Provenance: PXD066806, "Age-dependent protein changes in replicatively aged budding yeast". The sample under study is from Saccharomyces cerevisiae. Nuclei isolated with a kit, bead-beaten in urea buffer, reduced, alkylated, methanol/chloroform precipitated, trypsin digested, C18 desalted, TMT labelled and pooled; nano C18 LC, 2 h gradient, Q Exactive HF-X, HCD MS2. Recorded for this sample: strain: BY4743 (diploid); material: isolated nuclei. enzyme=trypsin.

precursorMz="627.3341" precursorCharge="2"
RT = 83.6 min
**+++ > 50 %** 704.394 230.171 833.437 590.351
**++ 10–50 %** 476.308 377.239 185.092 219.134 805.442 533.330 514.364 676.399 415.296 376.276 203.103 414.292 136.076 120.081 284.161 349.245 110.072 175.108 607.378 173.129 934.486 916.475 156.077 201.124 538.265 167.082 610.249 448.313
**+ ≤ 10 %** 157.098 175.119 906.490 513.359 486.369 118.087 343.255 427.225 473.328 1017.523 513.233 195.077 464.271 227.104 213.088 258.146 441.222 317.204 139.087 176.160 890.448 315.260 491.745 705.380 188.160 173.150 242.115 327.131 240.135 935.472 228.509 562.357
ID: (tmt)-FVGGNETTTV [confident]
Modified residues: a TMT 6/10/11-plex tag on the N-terminus
Formula: C52[13C]4H89N12[15N]O19
Precursor mass error: +2.7 ppm
Backbone bonds with an ion: 9 of 9
Species: Saccharomyces cerevisiae
Neutral mass: 1252.654 Da
Residues whose order the peaks leave open: none
Peak labels: 704.394 b5 | 230.171 tag ion | 833.437 b6 | 590.351 b4 | 476.308 b2 | 377.239 b1 | 185.092 internal TT-H2O | 219.134 y2 | 805.442 a6 | 533.330 b3 | 676.399 a5 | 203.103 internal TT | 120.081 immonium F | 349.245 a1 | 175.108 internal TT-CO | 934.486 b7 | 916.475 b7-H2O | 201.124 y2-H2O | 448.313 a2 | 157.098 internal VG | 906.490 a7 | 118.087 y1 | 1017.523 b8-H2O | 562.357 a4